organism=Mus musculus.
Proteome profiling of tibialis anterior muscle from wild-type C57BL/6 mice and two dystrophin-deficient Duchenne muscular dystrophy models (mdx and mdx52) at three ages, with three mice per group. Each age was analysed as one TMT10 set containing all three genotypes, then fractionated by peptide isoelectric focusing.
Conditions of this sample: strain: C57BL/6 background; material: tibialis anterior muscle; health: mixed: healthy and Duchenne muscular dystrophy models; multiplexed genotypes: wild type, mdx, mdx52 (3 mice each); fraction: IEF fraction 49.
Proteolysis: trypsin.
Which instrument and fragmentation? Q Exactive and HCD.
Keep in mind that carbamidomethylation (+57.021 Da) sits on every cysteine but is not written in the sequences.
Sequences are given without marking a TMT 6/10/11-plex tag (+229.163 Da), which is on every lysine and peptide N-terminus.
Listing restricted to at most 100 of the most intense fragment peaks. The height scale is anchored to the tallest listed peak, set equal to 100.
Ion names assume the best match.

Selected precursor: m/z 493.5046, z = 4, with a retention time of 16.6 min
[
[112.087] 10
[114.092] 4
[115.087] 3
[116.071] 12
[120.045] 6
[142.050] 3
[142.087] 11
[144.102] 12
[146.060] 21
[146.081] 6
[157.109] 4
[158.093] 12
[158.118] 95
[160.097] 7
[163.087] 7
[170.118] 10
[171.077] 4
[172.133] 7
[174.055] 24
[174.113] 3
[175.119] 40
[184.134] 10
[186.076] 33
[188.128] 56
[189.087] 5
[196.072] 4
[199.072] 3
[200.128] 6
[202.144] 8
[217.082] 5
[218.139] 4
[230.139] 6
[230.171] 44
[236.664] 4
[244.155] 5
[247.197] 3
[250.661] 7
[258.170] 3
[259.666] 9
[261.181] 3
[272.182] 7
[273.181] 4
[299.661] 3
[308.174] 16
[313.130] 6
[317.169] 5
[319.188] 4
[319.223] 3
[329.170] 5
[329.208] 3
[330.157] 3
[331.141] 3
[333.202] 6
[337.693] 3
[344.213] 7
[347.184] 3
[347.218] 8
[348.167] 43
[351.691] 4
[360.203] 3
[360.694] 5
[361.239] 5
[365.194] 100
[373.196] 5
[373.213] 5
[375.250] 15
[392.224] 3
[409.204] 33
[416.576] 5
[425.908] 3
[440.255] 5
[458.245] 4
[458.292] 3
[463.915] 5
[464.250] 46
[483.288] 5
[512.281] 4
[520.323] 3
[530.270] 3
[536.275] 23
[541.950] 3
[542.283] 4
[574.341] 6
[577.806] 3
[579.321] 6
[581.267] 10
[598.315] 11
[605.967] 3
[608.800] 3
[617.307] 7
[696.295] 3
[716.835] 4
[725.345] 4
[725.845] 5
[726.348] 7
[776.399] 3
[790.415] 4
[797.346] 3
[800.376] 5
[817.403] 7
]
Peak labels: 175.119 is y(1)+ +R; 365.194 is y(2)+ +W(kyn); 581.267 is y(4)+ +TD; 696.295 is y(5)+ +D; 797.346 is y(6)+ +T; 577.806 is y(7)++ +K; 344.213 is b(1)+ +N; 250.661 is b(2)++ +R; 308.174 is b(3)++ +D; 351.691 is b(4)++ +S; 817.403 is b(5)+ +D; 409.204 is b(5)++; 392.224 is b(6)+++ +K; 425.908 is b(7)+++ +T; 464.250 is b(8)+++ +D; 536.275 is b(10)+++ +TD; 157.109 is y(1)-H2O+; 158.093 is y(1)-NH3+; 347.184 is y(2)-H2O+; 348.167 is y(2)-NH3+; 483.288 is b(2)-NH3+; 598.315 is b(3)-NH3+; 299.661 is b(3)-NH3++; 800.376 is b(5)-NH3+; 579.321 is b(6)-NH3++; 574.341 is DKT internal; 112.087 is immonium R-NH3; 230.171 is intact tag
Top candidate: NRDSDKTDTDW(kyn)R - very likely, 90%
Mass error: +1.7 ppm; Explained intensity: 44%; Backbone bonds with an ion: 10 of 11; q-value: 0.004; Protein: Eukaryotic translation initiation factor 4B (Eif4b, Q8BGD9); Location: 189-200; Residues whose order the peaks leave open: T9-D10